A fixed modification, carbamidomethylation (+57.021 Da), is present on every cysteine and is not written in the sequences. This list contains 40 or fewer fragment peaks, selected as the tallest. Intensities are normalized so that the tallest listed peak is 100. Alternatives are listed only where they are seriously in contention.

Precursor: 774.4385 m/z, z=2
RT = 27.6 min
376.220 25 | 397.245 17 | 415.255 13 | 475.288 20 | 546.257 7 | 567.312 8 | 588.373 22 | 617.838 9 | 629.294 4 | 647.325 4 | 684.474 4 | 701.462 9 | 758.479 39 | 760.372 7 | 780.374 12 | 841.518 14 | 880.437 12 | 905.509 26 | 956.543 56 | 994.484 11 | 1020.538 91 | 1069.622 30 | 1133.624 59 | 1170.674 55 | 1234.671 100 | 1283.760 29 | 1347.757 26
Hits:
1. TVITLDM[+15.9949]GLLVAGTK: 0.99
Theoretical neutral mass: 1546.8640 Da
Bonds covered: 10 of 14
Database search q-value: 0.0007
Observed mass: 1546.862 Da
Order not fixed by the main ion series: T1-V2, A12-K15
Peaks accounted for:
y4+: 376.22
y5+: 475.29
y6+: 588.37
y7+: 701.46
y8+: 758.48
y9+: 905.51
y10+: 1020.54
y11+: 1133.62
y11++: 567.31
y12+: 1234.67
y12++: 617.84
y13+: 1347.76
b4+: 415.26
y9-CH4SO+: 841.52
y10-CH4SO+: 956.54
y11-CH4SO+: 1069.62
y12-CH4SO+: 1170.67
y13-CH4SO+: 1283.76
b4-H2O+: 397.25

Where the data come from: The sample originates from Arabidopsis thaliana. Conditions of this sample: material: rosette leaf, StrepTactin affinity eluate. Proteins were cut into peptides with trypsin. The mass spectrometer was Q Exactive.